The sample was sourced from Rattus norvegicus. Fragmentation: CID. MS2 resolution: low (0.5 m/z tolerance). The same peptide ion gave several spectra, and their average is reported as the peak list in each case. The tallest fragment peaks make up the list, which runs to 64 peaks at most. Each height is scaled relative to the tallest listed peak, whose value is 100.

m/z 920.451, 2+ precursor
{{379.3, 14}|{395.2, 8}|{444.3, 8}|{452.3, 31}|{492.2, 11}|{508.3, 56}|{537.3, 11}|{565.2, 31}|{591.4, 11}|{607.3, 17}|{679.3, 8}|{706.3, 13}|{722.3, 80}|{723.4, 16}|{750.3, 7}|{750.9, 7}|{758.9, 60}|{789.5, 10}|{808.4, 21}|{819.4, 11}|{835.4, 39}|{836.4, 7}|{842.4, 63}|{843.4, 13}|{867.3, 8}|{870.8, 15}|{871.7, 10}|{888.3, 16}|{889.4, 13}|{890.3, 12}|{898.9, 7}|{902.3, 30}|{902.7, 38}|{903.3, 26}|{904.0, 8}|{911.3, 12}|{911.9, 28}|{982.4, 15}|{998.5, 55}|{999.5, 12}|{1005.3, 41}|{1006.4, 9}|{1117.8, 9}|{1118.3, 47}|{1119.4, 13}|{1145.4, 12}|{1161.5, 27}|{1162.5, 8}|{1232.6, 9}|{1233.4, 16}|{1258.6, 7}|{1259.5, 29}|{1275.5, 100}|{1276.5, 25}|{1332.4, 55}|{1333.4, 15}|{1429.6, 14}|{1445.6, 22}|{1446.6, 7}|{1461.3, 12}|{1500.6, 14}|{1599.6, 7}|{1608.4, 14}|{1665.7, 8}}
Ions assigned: y(3) (379.3), y(4) (508.3), y(5) (607.3), y(6) (722.3), y(7) (835.4), y(8) (998.5), y(9) (1161.5), y(10) (1275.5), y(12) (1445.6), y(13)^2 (758.9), y(14)^2 (808.4), b(4) (395.2), b(5) (452.3), b(6) (565.2), b(7) (679.3), b(8) (842.4), b(9) (1005.3), b(10) (1118.3), b(11) (1233.4), b(12) (1332.4), b(15) (1665.7), y(10)-NH3 (1258.6), a(6) (537.3), precursor-H2O^2 (911.3), y(6) isotope (723.4), y(7) isotope (836.4), b(8) isotope (843.4), y(8) isotope (999.5), b(9) isotope (1006.4), b(10) isotope (1119.4), y(9) isotope (1162.5), y(10) isotope (1276.5), b(12) isotope (1333.4), y(12) isotope (1446.6)
First choice: Q(pyro)LVAGINYYLDVEM(ox)GR [99%]
PTMs: cyclisation to pyroglutamate on Q1 and oxidation on M14; Elemental formula: C82H126N20O26S; Intensity explained: 69%; Bonds covered: 13 of 15; From protein: Cystatin-C (Cst3, P14841); Organism: Rattus norvegicus